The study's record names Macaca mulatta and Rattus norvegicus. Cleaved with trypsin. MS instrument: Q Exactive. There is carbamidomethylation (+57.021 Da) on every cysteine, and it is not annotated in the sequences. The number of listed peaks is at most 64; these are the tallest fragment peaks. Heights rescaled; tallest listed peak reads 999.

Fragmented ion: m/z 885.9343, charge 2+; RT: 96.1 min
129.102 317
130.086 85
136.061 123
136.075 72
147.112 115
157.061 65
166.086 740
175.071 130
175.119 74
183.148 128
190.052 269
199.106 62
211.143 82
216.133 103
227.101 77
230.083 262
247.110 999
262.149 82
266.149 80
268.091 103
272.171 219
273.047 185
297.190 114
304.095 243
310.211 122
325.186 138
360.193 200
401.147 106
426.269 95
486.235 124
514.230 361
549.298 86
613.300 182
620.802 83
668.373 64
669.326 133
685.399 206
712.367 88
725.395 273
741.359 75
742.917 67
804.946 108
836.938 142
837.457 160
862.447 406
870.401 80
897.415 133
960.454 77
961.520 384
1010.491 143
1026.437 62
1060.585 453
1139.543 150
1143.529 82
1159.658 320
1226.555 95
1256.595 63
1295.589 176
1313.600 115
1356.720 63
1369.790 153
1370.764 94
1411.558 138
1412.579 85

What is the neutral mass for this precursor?
1769.854 Da, the result of (m/z minus 1.00728) times 2.

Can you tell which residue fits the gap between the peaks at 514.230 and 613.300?
Gap 99.070: valine (V), residue mass 99.068.

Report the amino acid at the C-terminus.
Residue: lysine (K).

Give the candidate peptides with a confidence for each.
[+42.0106]-M[+15.9949]NPIVVVHGGGAGPIS[+79.9663]K (0.99)

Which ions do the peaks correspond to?
129.10 -> y1-H2O, 130.09 -> y1-NH3, 147.11 -> y1, 190.05 -> b1, 216.13 -> y2-H3PO4, 304.10 -> b2, 310.21 -> int PIV, 325.19 -> int NPI, 401.15 -> b3, 426.27 -> y4-H3PO4, 486.24 -> a4, 514.23 -> b4, 549.30 -> b5-CH4SO, 613.30 -> b5, 620.80 -> y13-NH3(2+), 668.37 -> y8-H3PO4, 685.40 -> y15-H3PO4(2+), 712.37 -> b6, 725.40 -> y9-H3PO4, 836.94 -> parent-H3PO4(2+), 862.45 -> y10-H3PO4, 961.52 -> y11-H3PO4, 1060.59 -> y12-H3PO4, 1159.66 -> y13-H3PO4, 1369.79 -> y15-H3PO4

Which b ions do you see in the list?
b1, b2, b3, b4, b5 and b6.

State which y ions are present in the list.
y1.

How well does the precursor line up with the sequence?
The expected m/z is 885.9341, making the error +0.3 ppm.

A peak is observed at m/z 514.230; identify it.
Identity of m/z 514.230: b4 - the first 4 residues (MNPI), charge 1+.